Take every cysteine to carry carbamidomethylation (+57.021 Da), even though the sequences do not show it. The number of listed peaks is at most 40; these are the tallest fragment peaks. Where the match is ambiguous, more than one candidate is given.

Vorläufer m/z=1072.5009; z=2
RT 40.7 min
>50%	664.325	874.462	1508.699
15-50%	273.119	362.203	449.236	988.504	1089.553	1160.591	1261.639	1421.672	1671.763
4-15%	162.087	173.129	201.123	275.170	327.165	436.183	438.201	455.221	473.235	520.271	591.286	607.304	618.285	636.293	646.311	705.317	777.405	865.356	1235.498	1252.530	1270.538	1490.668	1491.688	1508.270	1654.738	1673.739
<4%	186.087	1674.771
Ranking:
  SLSGQYSCTATNPIGSASSGAK - 99%
Mods: only the fixed ones
Molecular formula: C87H142N26O35S
Mass error: +1.0 ppm
Matched intensity: 92%
Bond coverage: 16 of 21
From protein: Titin (Ttn, A2ASS6)
Position in protein: 9010-9031
Organism: Mus musculus
Stretches of unproven order: S1-L2, S3-Q5, G20-K22
Peak identities:
275.170 → y3
362.203 → y4
449.236 → y5
520.271 → y6
607.304 → y7
664.325 → y8
777.405 → y9
874.462 → y10
988.504 → y11
1089.553 → y12
1160.591 → y13
1261.639 → y14
1421.672 → y15
1508.699 → y16
1671.763 → y17
201.123 → b2
473.235 → b5
636.293 → b6
1270.538 → b12
646.311 → y8-H2O
1654.738 → y17-NH3
327.165 → b4-H2O
455.221 → b5-H2O
618.285 → b6-H2O
705.317 → b7-H2O
865.356 → b8-H2O
1252.530 → b12-H2O
173.129 → a2
186.087 → GQ internal
273.119 → SGQ internal
436.183 → SGQY internal

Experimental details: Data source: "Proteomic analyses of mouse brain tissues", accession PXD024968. Sample from Mus musculus. The proteins were cleaved with trypsin. The spectra come from Q Exactive HF, and fragmentation was by HCD.